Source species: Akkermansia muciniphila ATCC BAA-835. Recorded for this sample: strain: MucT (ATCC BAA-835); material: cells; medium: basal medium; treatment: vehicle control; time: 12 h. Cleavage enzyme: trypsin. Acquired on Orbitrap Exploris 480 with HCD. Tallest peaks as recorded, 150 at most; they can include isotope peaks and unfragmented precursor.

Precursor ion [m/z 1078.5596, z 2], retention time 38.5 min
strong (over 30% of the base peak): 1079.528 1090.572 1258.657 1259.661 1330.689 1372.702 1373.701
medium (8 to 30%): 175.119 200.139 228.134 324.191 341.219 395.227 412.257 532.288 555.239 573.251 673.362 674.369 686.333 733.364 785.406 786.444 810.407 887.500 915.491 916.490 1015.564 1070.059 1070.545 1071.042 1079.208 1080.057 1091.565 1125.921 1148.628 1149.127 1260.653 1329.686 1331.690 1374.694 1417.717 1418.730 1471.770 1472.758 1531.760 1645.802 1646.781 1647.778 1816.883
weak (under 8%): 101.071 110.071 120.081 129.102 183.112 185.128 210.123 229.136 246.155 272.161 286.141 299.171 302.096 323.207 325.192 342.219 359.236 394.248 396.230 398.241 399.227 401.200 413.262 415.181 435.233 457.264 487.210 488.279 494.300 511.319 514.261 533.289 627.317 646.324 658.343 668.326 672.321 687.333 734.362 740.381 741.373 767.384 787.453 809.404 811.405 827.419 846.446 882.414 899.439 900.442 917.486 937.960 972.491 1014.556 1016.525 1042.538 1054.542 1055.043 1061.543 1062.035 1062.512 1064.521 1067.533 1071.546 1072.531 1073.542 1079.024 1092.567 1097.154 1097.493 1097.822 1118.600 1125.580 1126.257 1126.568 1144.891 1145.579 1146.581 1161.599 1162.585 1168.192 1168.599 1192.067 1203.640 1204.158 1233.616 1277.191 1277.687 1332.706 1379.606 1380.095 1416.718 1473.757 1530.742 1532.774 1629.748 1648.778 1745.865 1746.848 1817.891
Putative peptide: QVIAVDNSPSMVELGQELAR
Certainty: 99%
Calculated mass: 2155.0943 Da
Precursor mass error: +4.8 ppm
Taxon: Akkermansia muciniphila
Neutral mass: 2155.105 Da
Fragment ions:
  101.07 a1
  175.12 y1
  200.14 a2
  210.12 b2-H2O
  228.13 b2
  229.14 b2 isotope
  246.16 y2
  286.14 internal-AVD
  299.17 internal-LGQ
  323.21 b3-H2O
  324.19 b3-NH3
  325.19 b3-NH3 isotope
  341.22 b3
  342.22 b3 isotope
  359.24 y3
  394.25 b4-H2O
  395.23 b4-NH3
  396.23 b4-NH3 isotope
  412.26 b4
  413.26 b4 isotope
  488.28 y4
  494.30 b5-NH3
  511.32 b5
  673.36 y6
  674.37 y6 isotope
  740.38 b7
  786.44 y7
  787.45 y7 isotope
  809.40 b8-H2O
  810.41 b8-NH3
  811.41 b8-NH3 isotope
  827.42 b8
  899.44 y17-H2O(2+)
  915.49 y8
  916.49 y8 isotope
  917.49 y8 2nd isotope
  1014.56 y9
  1015.56 y9 isotope
  1070.06 precursor-NH3(2+)
  1145.58 y10
  1146.58 y10 isotope
  1329.69 y12
  1416.72 y13
  1530.74 y14
  1645.80 y15
Likely interfering peptide: SALEGDLVNPAPFISNPPYR/2 at m/z 1079.06, with b3 272.16, b4 401.20, y3 435.23, y4 532.29, b6 573.25, b7 686.33, y6 733.36, b8 785.41, y7 846.45, b11 1067.53, y9 1090.57, y10 1161.60, y11 1258.66, y12 1372.70, y13 1471.77